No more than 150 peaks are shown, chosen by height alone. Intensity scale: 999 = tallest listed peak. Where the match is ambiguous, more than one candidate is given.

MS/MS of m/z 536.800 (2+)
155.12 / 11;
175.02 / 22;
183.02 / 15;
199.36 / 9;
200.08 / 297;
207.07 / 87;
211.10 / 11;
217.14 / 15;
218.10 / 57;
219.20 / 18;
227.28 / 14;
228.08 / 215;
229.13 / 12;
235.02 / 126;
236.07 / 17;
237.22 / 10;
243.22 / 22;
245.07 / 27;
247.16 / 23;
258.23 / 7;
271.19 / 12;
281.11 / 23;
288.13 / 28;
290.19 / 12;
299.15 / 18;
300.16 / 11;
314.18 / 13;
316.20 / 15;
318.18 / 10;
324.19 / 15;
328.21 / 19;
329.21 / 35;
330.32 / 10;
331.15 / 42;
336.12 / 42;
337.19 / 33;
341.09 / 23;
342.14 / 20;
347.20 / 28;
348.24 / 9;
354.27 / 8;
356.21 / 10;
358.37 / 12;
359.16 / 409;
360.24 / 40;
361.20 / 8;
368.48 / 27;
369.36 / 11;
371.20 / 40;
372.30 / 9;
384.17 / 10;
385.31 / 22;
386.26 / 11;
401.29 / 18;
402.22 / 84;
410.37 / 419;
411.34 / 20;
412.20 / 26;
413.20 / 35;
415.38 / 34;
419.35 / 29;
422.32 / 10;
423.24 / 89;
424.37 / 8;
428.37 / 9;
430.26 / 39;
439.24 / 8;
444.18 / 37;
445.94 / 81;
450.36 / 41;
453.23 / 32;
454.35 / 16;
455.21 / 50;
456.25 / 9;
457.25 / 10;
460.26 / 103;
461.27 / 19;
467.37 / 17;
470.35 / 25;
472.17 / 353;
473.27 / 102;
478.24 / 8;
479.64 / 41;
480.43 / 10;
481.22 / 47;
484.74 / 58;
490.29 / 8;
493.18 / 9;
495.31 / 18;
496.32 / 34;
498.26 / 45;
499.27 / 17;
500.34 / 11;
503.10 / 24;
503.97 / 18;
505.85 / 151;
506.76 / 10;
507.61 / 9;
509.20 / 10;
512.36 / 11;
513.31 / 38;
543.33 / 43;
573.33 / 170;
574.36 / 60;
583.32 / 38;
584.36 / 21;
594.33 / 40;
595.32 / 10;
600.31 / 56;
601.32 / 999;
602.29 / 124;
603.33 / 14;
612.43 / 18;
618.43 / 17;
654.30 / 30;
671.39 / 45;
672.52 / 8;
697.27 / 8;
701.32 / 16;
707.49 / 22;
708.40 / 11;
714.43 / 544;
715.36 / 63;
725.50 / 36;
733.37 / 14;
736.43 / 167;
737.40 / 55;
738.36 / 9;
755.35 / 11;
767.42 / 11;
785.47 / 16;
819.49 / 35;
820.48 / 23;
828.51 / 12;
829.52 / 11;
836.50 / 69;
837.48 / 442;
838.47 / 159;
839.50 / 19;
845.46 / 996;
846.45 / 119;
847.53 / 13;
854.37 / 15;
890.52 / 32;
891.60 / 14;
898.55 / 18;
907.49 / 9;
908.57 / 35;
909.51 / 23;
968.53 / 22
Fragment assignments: 175.02 y(1), 200.08 a(2), 228.08 b(2), 288.13 y(2), 331.15 a(3), 341.09 b(3)-18, 359.16 b(3), 360.24 b(3) isotope, 402.22 y(3), 423.24 y(8)^2, 444.18 a(4), 472.17 b(4), 473.27 y(4), 513.31 y(5)-17, 543.33 b(5), 600.31 b(6), 601.32 y(6), 602.29 y(6) isotope, 654.30 b(7)-17, 671.39 b(7), 672.52 b(7) isotope, 714.43 y(7), 715.36 y(7) isotope, 845.46 y(8), 846.45 y(8) isotope
Best match: NIMIAGANLR
Certainty: 99%
Modified residues: none | Share of listed intensity explained: 53% | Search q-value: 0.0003 | Protein match: L-lactate dehydrogenase (ldh, P0C0J2) | Residues: 251-260 | Organism: Mesomycoplasma hyopneumoniae | Measured neutral mass: 1071.585 Da | Order not shown by the fragments: N1-I2

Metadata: Species in the dataset: Mesomycoplasma hyopneumoniae 232 and Mycoplasma feriruminatoris. Whole-proteome label-free shotgun comparison of a slow-growing mycoplasma (M. hyopneumoniae) and a fast-growing one (M. feriruminatoris) to study proteome features linked to growth rate. Cells of each species were grown in their own medium, lysed with urea or SDS buffer, with two biological replicates per condition and species. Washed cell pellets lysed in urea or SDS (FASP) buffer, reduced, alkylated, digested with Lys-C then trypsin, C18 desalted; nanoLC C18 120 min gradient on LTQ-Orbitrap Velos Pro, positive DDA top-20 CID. Sample conditions: strain: 232; material: cells; medium: Hayflick medium without glucose with 0.5% sodium pyruvate; time: 48 h growth. enzyme=trypsin. Spectra were acquired by CID fragmentation; the instrument was LTQ Orbitrap Velos. Expect fragment mass errors of up to 0.5 m/z.